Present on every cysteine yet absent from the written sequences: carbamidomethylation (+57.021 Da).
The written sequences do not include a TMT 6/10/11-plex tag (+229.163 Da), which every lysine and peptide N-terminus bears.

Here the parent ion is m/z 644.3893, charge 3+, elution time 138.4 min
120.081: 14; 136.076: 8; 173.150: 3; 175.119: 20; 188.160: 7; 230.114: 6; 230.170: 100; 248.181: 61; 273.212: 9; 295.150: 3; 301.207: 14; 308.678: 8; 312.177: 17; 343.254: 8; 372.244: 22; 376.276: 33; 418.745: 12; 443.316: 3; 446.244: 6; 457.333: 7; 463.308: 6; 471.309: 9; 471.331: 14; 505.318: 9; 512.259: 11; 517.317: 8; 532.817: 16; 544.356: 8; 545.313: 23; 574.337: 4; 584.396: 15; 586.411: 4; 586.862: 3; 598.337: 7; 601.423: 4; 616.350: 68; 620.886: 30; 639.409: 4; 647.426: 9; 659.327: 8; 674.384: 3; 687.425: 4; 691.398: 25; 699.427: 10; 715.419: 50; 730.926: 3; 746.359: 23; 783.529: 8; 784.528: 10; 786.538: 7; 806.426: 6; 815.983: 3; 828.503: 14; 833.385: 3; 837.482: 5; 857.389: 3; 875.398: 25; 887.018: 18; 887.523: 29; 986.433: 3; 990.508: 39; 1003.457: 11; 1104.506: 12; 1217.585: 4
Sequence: AAVLKPSDWEK (99%)
Modifications: only the fixed ones | Formula: C81[13C]12H150N17[15N]3O23 | Intensity explained: 36% | From protein: 5'-3' exoribonuclease 2 (XRN2, Q9H0D6) | Termini: one end was not made by the enzyme | Residues whose order the peaks leave open: P6-S7
Explained peaks: tag ion (230.170) | y6 (990.508) | y1 (376.276) | b8²⁺ (620.886) | y3 (691.398) | b2 (372.244) | b4 (584.396) | b5²⁺ (471.331) | b1 (301.207) | a1 (273.212) | y2 (505.318) | b3 (471.309) | y4 (806.426) | y8²⁺ (730.926) | y7²⁺ (674.384) | y10²⁺ (815.983) | a3 (443.316)

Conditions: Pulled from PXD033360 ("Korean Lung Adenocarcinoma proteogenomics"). This one is from Homo sapiens. Sample conditions: material: lung tissue; clinical group: never-smoker lung adenocarcinoma without EGFR or ALK alteration; extract: tryptic peptides, high-pH reversed-phase fraction, global proteome; fraction: 18. The peptides result from digestion with trypsin. Instrument used: Q Exactive. Fragmentation used: HCD.